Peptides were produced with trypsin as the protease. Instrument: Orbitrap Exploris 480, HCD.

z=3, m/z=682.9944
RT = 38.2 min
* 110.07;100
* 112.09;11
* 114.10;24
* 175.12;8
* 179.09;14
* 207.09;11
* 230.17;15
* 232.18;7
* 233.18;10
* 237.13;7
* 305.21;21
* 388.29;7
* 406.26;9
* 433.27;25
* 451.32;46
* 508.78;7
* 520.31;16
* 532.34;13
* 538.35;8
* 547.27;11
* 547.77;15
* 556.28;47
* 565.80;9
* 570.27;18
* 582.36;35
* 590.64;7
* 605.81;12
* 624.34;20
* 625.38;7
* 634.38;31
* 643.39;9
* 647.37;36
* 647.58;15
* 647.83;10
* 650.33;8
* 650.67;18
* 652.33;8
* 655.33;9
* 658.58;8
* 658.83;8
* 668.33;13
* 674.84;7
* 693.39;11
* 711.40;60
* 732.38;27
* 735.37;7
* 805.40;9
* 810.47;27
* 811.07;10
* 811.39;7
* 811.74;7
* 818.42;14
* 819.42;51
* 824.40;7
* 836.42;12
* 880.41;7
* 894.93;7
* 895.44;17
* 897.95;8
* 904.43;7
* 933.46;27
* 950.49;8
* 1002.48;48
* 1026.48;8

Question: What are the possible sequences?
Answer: [+304.2071]-QVDGDNS[+79.9663]HVEMK[+304.2071] (90%)

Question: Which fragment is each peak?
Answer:
110.07 immonium H
237.13 internal HV
305.21 intact tag
433.27 b1
451.32 y1
508.78 y6-H3PO4^2
532.34 b2
565.80 y7-H3PO4^2
570.27 b8-H3PO4^2
582.36 y2
647.37 b3
650.33 precursor-H3PO4^3
693.39 y3-H2O
711.40 y3
810.47 y4
819.42 b5
933.46 b6
1002.48 b7-H3PO4